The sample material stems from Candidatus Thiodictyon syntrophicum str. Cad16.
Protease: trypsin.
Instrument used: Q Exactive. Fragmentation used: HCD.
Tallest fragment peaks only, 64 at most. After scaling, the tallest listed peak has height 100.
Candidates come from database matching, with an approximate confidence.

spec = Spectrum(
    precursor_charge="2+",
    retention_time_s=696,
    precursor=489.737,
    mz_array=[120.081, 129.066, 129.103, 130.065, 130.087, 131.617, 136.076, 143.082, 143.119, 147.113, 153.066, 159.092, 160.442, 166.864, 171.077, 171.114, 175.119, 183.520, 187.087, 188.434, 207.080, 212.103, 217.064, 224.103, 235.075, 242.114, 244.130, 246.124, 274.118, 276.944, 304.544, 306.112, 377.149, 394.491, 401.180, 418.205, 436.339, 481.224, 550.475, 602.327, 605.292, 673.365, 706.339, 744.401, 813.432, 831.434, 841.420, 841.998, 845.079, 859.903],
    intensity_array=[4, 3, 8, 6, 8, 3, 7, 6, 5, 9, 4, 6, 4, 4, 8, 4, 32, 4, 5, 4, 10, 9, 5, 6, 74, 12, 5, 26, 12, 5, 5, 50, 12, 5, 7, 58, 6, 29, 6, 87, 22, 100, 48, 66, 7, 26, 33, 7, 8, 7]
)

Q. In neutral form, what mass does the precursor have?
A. (m/z − 1.00728) × 2 = 977.459 Da.

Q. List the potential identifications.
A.
- M[+15.9949]SAALAGGER: 0.99

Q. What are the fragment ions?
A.
int. AG 129.066
int. AA 143.082
b2-CH4SO 171.077
y1 175.119
a2 207.080
b2-H2O 217.064
b2 235.075
b3-CH4SO 242.114
b3 306.112
b4 377.149
y4-NH3 401.180
y4 418.205
prec-NH3 2+ 481.224
y6 602.327
y7 673.365
y8 744.401
y9 831.434

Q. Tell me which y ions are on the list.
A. y1, y4, y6, y7, y8 and y9.

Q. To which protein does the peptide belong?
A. Integration host factor subunit beta (ihfB, A0A2K8U3Q4), residues 33 to 42.

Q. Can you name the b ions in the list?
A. b2, b3 and b4.